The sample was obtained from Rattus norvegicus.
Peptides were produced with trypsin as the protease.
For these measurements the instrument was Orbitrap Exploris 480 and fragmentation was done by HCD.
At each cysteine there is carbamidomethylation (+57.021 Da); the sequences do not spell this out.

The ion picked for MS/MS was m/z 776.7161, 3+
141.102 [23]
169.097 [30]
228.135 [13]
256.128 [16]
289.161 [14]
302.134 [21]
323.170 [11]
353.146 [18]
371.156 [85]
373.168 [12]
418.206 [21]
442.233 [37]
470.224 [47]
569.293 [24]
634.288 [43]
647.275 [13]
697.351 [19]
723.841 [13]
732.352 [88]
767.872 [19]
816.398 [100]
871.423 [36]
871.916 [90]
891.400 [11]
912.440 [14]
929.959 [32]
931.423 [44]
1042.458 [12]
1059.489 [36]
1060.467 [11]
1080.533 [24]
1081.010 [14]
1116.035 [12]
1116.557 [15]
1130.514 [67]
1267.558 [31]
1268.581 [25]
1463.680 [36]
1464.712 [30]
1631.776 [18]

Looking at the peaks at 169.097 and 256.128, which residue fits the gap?
Measured gap 87.031 versus residue mass 87.032: a match to serine (S).

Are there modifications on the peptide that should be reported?
No reportable modification.

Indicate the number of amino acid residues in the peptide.
22 residues long.

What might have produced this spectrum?
PASDVVQPAPVHAQGQVNDENR, firm

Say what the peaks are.
816.398 → y_15²⁺
871.916 → y_16-NH3²⁺
732.352 → y_13²⁺
371.156 → b_4
1130.514 → y_10
470.224 → b_5
931.423 → y_8
634.288 → y_11²⁺
442.233 → a_5
1059.489 → y_9
871.423 → y_16-H2O²⁺
1463.680 → y_13
929.959 → y_17²⁺
1267.558 → y_11
169.097 → b_2
1080.533 → y_20²⁺
569.293 → b_6
141.102 → a_2
302.134 → internal SDV
418.206 → y_3
767.872 → y_14²⁺
697.351 → b_7
1631.776 → y_15
353.146 → b_4-H2O
256.128 → b_3
289.161 → y_2
228.135 → a_3
723.841 → y_13-NH3²⁺
647.275 → y_5
373.168 → internal ASDV
1042.458 → y_9-NH3
1116.035 → y_21²⁺

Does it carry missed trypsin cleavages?
The peptide contains none.